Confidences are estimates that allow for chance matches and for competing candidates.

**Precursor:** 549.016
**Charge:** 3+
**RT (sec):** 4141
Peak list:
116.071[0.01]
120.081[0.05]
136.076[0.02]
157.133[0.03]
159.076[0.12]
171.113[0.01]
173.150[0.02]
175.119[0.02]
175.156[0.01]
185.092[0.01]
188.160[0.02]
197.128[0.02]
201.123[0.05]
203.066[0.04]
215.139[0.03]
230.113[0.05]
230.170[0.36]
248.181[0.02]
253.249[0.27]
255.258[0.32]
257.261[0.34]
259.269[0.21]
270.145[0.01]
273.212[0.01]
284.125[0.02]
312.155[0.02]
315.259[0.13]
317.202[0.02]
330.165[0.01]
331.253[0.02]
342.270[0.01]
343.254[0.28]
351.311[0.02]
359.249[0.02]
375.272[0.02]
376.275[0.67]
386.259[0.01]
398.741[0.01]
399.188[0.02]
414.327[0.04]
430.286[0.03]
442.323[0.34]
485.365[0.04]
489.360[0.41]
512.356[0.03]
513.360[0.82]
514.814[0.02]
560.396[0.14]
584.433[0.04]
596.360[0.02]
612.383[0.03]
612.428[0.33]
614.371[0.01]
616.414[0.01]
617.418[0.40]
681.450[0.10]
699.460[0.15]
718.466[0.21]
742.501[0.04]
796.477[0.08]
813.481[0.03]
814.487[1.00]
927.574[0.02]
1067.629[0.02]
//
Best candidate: [TMT6plex]-IVAVSDITGAIK[TMT6plex]
How sure: 99%
Modified residues: a TMT 6/10/11-plex tag on the N-terminus and a TMT 6/10/11-plex tag on K12
Matched intensity: 77%
Backbone bonds with an ion: 11 of 11
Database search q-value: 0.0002
Measured neutral mass: 1644.026 Da
Identified fragments: int. TG 159.076 | int. VA 171.113 | int. IT-H2O 197.128 | int. SD 203.066 | int. IT 215.139 | int. TGA 230.113 | tag ion 230.170 | int. DIT-H2O 312.155 | a1 315.259 | int. DIT 330.165 | b1 343.254 | y1-NH3 359.249 | y1 376.275 | a2 414.327 | b2 442.323 | a3 485.365 | y2 489.360 | b3 513.360 | y3 560.396 | a4 584.433 | b4 612.428 | y4 617.418 | b5-H2O 681.450 | b5 699.460 | y5 718.466 | b6-H2O 796.477 | b6 814.487 | b7 927.574 | b9-H2O 1067.629

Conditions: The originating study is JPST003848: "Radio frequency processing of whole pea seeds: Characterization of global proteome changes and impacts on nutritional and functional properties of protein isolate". Sample from Lathyrus oleraceus subsp. oleraceus. Protein isolate from pea seeds, TMT labelling, fractionation into 8 fractions per plex, LC-MS/MS on Q Exactive. The digestion used trypsin. Measurements were performed with Q Exactive as the instrument.